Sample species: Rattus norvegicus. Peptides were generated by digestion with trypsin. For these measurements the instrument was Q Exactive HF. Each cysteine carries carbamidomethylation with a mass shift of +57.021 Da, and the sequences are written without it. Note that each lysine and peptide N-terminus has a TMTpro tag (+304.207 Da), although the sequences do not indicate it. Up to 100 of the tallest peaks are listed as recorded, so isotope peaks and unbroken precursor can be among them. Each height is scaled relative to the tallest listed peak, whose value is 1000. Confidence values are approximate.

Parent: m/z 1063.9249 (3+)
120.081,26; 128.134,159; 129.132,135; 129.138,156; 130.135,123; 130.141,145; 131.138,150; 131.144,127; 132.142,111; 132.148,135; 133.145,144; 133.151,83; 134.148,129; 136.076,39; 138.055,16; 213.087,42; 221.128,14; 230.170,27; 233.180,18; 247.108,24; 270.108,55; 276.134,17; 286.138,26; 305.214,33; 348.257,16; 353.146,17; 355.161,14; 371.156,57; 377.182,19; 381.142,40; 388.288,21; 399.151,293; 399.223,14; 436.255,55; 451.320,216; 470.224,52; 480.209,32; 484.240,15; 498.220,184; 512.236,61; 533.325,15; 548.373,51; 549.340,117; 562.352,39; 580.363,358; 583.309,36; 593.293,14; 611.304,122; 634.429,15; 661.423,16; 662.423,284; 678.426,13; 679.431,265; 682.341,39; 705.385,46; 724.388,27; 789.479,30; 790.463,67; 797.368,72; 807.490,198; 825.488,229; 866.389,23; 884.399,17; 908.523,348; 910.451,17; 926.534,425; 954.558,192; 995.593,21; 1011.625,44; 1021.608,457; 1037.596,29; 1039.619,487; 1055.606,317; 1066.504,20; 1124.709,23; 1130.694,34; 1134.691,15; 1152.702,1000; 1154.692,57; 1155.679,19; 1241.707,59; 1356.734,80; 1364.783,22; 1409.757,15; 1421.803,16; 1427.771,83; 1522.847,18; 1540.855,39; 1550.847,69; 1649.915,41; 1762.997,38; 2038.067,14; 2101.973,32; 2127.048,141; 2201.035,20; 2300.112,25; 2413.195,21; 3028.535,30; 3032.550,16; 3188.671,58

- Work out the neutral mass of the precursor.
  3188.753 Da, from (m/z − 1.00728) × 3.

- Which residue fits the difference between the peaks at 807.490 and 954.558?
  The two peaks differ by 147.068; this matches phenylalanine (F), residue mass 147.068.

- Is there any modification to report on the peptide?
  No, none.

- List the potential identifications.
  MLIYTILPDGEVIADSVTFQVEK
Reliability: 0.99
Runners-up: -

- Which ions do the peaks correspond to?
  451.320 = y1; 580.363 = y2; 679.431 = y3; 807.490 = y4; 954.558 = y5; 1055.606 = y6; 1241.707 = y8; 1356.734 = y9; 1427.771 = y10; 1540.855 = y11; 2038.067 = y16; 436.255 = b1; 549.340 = b2; 662.423 = b3; 825.488 = b4; 926.534 = b5; 1039.619 = b6; 1152.702 = b7; 1364.783 = b9; 1421.803 = b10; 1550.847 = b11; 1649.915 = b12; 1762.997 = b13; 562.352 = y2-H2O; 661.423 = y3-H2O; 789.479 = y4-H2O; 790.463 = y4-NH3; 1037.596 = y6-H2O; 1409.757 = y10-H2O; 705.385 = y10-H2O^2; 1522.847 = y11-H2O; 908.523 = b5-H2O; 1021.608 = b6-H2O; 1134.691 = b7-H2O; 634.429 = a3; 1011.625 = a6; 1124.709 = a7; 213.087 = internal PD; 270.108 = internal PDG; 276.134 = internal FQ; 286.138 = internal GEV; 377.182 = internal TFQ; 399.151 = internal PDGE; 399.223 = internal GEVI; 498.220 = internal PDGEV; 611.304 = internal PDGEVI; 120.081 = imm F; 136.076 = imm Y; 305.214 = whole tag; 128.134 = reporter; 129.132 = reporter; 129.138 = reporter; 130.135 = reporter; 130.141 = reporter; 131.138 = reporter; 131.144 = reporter; 132.142 = reporter; 132.148 = reporter; 133.145 = reporter; 133.151 = reporter; 134.148 = reporter

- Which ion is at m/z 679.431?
  It is y3 at m/z 679.431: the last 3 residues (VEK), charge 1+.